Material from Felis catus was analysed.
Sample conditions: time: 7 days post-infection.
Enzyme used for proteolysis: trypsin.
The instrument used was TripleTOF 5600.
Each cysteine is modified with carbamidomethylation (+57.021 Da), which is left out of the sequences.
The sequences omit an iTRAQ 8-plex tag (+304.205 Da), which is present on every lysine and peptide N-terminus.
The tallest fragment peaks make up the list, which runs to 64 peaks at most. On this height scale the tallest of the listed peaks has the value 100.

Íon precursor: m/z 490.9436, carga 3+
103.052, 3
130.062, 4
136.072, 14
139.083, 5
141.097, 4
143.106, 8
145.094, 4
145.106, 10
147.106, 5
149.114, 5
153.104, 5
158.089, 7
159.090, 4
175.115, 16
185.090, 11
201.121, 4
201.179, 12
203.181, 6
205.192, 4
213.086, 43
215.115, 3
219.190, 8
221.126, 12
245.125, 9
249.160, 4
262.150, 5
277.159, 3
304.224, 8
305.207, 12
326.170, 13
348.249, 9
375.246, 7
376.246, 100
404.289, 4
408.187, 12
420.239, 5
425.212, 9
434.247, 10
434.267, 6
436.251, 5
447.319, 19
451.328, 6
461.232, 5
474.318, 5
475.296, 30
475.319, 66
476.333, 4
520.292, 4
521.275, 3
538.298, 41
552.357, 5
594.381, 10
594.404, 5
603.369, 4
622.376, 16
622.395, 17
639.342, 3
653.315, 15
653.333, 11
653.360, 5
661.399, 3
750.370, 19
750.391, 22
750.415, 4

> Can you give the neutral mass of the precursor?
The neutral mass is 1469.809 Da, from (m/z − 1.00728) × 3.

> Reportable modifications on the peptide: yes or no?
None.

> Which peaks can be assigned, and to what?
mz,ion
262.150,y2+ +SR
425.212,y3+ +Y
538.298,y4+ +I
653.333,y5+ +D
750.370,y6+ +P
376.246,b1+ +A
475.319,b2+ +V
622.395,b3+ +F
158.089,y1-NH3+
245.125,y2-NH3+
408.187,y3-NH3+
520.292,y4-H2O+
521.275,y4-NH3+
348.249,a1+
447.319,a2+
594.381,a3+
185.090,int PD-CO
213.086,int PD
326.170,int PDI

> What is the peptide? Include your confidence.
1. AVFVPDIYSR (high)

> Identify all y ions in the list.
y2, y3, y4, y5 and y6.

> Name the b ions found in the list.
b1, b2 and b3.

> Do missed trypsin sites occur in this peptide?
Count: 0.